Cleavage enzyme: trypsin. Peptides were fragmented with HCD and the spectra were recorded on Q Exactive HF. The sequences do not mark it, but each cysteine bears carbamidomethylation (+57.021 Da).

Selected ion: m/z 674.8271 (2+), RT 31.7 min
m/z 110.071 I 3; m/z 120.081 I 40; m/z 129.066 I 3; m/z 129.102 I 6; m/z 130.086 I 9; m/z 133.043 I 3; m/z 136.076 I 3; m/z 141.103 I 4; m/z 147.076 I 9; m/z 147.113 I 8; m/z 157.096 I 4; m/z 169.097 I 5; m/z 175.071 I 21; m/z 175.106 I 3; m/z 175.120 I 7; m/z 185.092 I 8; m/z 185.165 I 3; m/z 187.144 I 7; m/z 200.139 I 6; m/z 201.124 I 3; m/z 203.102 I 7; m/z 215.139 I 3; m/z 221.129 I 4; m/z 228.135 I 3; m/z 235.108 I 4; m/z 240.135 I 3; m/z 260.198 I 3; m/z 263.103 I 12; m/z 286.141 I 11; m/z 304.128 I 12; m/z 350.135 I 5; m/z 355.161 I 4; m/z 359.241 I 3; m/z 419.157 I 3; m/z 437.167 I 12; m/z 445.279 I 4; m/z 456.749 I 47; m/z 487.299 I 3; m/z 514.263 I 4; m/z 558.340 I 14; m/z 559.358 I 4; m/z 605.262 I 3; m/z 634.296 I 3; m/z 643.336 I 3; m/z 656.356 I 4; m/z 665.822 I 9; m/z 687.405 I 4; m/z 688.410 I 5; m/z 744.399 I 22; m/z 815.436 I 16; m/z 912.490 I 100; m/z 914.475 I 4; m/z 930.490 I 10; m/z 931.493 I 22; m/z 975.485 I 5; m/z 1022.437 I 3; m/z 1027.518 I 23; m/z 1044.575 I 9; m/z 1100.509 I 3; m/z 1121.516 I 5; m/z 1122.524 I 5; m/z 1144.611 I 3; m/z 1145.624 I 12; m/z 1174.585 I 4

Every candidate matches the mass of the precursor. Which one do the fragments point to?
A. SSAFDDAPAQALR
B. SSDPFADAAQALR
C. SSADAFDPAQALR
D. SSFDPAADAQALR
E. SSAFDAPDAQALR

D - SSFDPAADAQALR.

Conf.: very high, 99%
Fragment matches:
120.081 imm. F
141.103 int(PA-28)
147.076 a2
169.097 int(PA)
175.071 b2
175.120 y1
235.108 int(SF)
240.135 int(PAA)
263.103 int(FD)
304.128 b3-18
350.135 int(SFD)
355.161 int(DPAA)
359.241 y3
419.157 b4-18
437.167 b4
456.749 y9^2
487.299 y4
514.263 y10^2
558.340 y5
605.262 b6
665.822 p-18^2
744.399 y7
815.436 y8
912.490 y9
1027.518 y10
1174.585 y11